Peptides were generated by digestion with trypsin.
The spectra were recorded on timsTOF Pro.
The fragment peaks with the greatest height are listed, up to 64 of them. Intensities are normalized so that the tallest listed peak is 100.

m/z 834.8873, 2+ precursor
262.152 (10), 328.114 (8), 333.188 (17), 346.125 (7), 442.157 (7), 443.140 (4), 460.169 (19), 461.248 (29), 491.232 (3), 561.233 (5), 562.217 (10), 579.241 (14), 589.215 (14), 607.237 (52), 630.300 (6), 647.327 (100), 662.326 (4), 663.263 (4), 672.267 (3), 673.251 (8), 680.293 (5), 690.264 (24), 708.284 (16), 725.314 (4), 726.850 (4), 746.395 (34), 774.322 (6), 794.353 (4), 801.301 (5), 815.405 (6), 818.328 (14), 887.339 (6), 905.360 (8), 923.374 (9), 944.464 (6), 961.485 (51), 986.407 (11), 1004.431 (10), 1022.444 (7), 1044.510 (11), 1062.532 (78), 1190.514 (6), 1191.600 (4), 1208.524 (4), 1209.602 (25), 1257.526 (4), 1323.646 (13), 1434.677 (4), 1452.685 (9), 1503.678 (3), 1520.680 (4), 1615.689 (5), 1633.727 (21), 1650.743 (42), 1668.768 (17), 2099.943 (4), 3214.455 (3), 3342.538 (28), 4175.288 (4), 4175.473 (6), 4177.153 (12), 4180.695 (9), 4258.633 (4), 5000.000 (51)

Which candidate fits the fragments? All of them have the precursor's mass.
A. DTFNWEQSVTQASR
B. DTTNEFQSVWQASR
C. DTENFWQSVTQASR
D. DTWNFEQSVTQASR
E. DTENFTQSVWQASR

Option E: DTENFTQSVWQASR. Matching the b and y ions to the spectrum gives 6 for A, 12 for B, 13 for C, 6 for D and 19 for E.

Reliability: 99%
Labelled peaks:
262.152: y2
328.114: b3-H2O
333.188: y3
346.125: b3
442.157: b4-H2O
443.140: b4-NH3
460.169: b4
461.248: y4
579.241: a5
607.237: b5
630.300: y5-NH3
647.327: y5
662.326: y11^2
680.293: a6
708.284: b6
726.850: y12^2
746.395: y6
818.328: b7-H2O
905.360: b8-H2O
923.374: b8
944.464: y8-NH3
961.485: y8
1004.431: b9-H2O
1022.444: b9
1062.532: y9
1190.514: b10-H2O
1191.600: y10-H2O
1208.524: b10
1209.602: y10
1323.646: y11
1434.677: y12-H2O
1452.685: y12
1668.768: p